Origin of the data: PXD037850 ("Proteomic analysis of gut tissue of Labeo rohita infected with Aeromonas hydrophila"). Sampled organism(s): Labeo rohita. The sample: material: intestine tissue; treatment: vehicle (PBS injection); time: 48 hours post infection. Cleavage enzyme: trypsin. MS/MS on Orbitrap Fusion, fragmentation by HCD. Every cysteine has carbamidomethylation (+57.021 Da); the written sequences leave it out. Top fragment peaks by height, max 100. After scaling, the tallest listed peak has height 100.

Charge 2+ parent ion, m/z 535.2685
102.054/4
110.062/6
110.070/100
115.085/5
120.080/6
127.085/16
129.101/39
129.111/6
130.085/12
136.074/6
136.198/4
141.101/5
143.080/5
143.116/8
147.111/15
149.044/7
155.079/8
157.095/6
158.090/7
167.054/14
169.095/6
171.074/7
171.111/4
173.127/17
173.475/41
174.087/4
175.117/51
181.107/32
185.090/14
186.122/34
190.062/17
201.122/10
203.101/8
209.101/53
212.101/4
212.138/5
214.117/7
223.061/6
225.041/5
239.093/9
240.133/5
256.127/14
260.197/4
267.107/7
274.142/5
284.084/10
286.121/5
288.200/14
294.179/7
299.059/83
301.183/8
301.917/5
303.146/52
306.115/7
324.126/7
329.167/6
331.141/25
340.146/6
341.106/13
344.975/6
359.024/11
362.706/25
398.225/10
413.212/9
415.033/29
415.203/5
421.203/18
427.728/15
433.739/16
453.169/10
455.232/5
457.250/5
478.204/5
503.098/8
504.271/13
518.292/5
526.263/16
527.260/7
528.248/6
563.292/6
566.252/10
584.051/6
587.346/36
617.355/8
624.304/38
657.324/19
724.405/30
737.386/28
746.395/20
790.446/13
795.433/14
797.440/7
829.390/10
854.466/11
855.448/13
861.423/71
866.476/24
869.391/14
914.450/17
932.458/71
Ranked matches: {"HADEITIDR": "99%"}
Calculated mass: 1068.5200 Da
Precursor error: +2.3 ppm
Matched intensity: 31%
Protein: Butyrophilin subfamily 1 member A1 (H4Q32_002077, A0ABQ8MJM3)
Protein positions: 563-571
Organism: Labeo rohita
Interpreted peaks: imm E (102.054), imm H (110.070), imm R (129.111), y1-NH3 (158.090), y1 (175.117), a2 (181.107), b2 (209.101), b3-H2O (306.115), b3 (324.126), b4 (453.169), y4 (504.271), b5 (566.252), y5 (617.355), y6 (746.395), y7 (861.423), y8-H2O (914.450), y8 (932.458)